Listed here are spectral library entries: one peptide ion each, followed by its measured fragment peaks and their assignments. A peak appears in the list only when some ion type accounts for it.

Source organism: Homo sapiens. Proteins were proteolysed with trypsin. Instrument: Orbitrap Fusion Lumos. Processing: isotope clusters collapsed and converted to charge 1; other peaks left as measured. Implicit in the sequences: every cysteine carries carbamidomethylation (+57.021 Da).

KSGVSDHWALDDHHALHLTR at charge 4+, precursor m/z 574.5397
(110.071, 6) <imm(H)>
(159.092, 9) <imm(W)>
(526.308, 5) <y4>
(639.392, 8) <y5>
(710.429, 15) <y6>
(711.341, 17) <b7>
(847.489, 16) <y7>
(897.417, 5) <b8>
(968.457, 5) <b9>
(984.548, 25) <y8>
(1099.573, 8) <y9>
(1196.572, 2) <b11>
(1214.603, 4) <y10>
(1294.573, 3) <b12-NH3>
(1311.596, 12) <b12>
(1327.683, 14) <y11>
(1398.721, 33) <y12>
(1448.653, 5) <b13>
(1584.800, 18) <y13>
(1923.919, 5) <y16>
(2080.009, 18) <y18>
(2149.027, 14) <y19-H2O>
(2167.041, 65) <y19>
(2295.137, 100) <prec>
Reliability: 0.99